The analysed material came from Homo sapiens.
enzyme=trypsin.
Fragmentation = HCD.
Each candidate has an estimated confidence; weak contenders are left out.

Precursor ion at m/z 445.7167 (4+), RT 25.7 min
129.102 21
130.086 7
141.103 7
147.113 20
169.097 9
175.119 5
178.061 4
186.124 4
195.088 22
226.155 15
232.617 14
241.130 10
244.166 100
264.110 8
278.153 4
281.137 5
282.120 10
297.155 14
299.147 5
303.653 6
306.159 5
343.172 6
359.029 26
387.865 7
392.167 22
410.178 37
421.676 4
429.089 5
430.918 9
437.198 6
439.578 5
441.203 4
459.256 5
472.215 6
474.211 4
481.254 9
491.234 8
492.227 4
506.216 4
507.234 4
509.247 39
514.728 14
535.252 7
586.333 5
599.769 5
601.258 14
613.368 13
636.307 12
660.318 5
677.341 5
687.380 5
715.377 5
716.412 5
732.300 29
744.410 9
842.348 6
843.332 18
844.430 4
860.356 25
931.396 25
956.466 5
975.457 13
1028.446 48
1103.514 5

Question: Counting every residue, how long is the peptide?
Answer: A total of 16 residues.

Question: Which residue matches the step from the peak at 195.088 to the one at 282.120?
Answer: The gap comes to 87.032. The residue that fits is serine (S), residue mass 87.032.

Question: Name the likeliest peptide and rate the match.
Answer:
#1 GHSQVPAQMEEARDPK (0.99)

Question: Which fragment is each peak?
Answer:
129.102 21 y1-H2O+
130.086 7 y1-NH3+
141.103 7 internal-PA-CO
147.113 20 y1+
169.097 9 internal-PA
175.119 5 ?
178.061 4 ?
186.124 4 ?
195.088 22 b2+
226.155 15 y2-H2O+
232.617 14 ?
241.130 10 ?
244.166 100 y2+
264.110 8 b3-H2O+
278.153 4 ?
281.137 5 ?
282.120 10 b3+
297.155 14 internal-PAQ
299.147 5 ?
303.653 6 b6++
306.159 5 ?
343.172 6 internal-ARD
359.029 26 ?
387.865 7 ?
392.167 22 b4-H2O+
410.178 37 b4+
421.676 4 ?
429.089 5 ?
430.918 9 ?
437.198 6 ?
439.578 5 ?
441.203 4 ?
459.256 5 ?
472.215 6 internal-EARD
474.211 4 ?
481.254 9 a5+
491.234 8 b5-H2O+
492.227 4 b5-NH3+
506.216 4 ?
507.234 4 ?
509.247 39 b5+
514.728 14 ?
535.252 7 ?
586.333 5 y5+
599.769 5 ?
601.258 14 ?
613.368 13 ?
636.307 12 y11++
660.318 5 b7-NH3+
677.341 5 b7+
687.380 5 ?
715.377 5 y6+
716.412 5 ?
732.300 29 ?
744.410 9 ?
842.348 6 ?
843.332 18 ?
844.430 4 ?
860.356 25 ?
931.396 25 ?
956.466 5 ?
975.457 13 y8+
1028.446 48 ?
1103.514 5 y9+